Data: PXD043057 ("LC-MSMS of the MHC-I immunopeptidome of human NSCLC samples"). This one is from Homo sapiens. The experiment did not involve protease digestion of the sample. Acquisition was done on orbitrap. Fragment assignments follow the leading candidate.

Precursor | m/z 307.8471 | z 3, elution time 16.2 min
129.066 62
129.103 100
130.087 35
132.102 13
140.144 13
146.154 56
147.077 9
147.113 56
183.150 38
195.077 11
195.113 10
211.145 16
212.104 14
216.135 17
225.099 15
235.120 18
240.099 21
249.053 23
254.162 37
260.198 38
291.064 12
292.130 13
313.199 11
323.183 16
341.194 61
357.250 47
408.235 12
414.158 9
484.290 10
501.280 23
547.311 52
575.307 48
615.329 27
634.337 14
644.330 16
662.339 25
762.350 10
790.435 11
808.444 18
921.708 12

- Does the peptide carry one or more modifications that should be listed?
  The answer is no.

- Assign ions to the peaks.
  y1 132.102 | y2 260.198 | y4 484.290 | b2 254.162 | b3 341.194 | b5 575.307 | b6 662.339 | b7 790.435 | b3-H2O 323.183 | b6-H2O 644.330 | a3 313.199 | a5 547.311 | int(PSPHSK) 634.337

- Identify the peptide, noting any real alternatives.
  RPSPHSKL (prob. 99%)